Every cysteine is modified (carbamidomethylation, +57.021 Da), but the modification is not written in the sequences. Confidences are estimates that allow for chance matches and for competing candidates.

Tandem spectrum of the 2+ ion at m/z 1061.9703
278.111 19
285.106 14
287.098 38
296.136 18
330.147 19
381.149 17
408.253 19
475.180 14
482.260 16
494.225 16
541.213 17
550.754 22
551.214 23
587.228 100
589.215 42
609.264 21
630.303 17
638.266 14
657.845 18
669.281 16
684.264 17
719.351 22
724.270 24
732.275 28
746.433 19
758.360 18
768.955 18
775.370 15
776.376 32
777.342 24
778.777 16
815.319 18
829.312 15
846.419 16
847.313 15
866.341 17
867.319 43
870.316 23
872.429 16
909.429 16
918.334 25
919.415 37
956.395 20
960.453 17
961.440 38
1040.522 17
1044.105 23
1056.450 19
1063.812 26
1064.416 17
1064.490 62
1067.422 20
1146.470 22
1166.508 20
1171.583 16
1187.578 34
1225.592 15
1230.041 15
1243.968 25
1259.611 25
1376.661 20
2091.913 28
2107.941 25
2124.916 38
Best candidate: (+26)-MEWNYDAQVNAQQWADK
Estimated confidence: weak
Other contenders: -
Neutral mass: 2121.926 Da
Identified fragments: b4 (587.228), b5-H2O (732.275), y6 (775.370), y7 (846.419), b6-H2O (847.313), b7-H2O (918.334), y8 (960.453), b8 (1064.416), b9-NH3 (1146.470), y10 (1187.578)

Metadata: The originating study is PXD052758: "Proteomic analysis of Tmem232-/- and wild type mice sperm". The sample comes from Mus musculus. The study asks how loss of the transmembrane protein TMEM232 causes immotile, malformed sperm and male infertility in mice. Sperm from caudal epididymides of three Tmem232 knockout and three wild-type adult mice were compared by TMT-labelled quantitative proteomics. The sample: material: sperm from caudal epididymis; time: 8 weeks old; multiplexed genotypes: Tmem232 knockout and wild type. Digestion enzyme: trypsin. Spectrometer: timsTOF Pro. Fragment peaks have been charge-reduced to 1+ wherever their charge could be determined.